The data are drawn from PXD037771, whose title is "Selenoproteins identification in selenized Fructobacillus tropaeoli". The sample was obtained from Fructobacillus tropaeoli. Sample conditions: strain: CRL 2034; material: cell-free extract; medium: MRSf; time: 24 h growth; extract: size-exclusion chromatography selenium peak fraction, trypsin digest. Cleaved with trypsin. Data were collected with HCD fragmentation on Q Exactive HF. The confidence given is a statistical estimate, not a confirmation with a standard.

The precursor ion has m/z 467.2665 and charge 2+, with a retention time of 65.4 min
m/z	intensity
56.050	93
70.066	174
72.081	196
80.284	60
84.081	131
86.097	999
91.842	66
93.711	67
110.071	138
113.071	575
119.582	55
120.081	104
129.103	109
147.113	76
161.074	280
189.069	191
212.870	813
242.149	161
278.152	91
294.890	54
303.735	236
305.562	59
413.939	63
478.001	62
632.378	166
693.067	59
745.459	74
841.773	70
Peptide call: GMLGALLMK (80%)
Fragment matches:
56.050	93	?
70.066	174	?
72.081	196	?
80.284	60	?
84.081	131	imm(K-NH3)
86.097	999	imm(L/I)
91.842	66	?
93.711	67	?
110.071	138	?
113.071	575	?
119.582	55	?
120.081	104	?
129.103	109	y1-H2O
147.113	76	y1
161.074	280	a2
189.069	191	b2
212.870	813	?
242.149	161	internal LGA
278.152	91	y2
294.890	54	?
303.735	236	?
305.562	59	?
413.939	63	?
478.001	62	?
632.378	166	y6
693.067	59	?
745.459	74	y7
841.773	70	?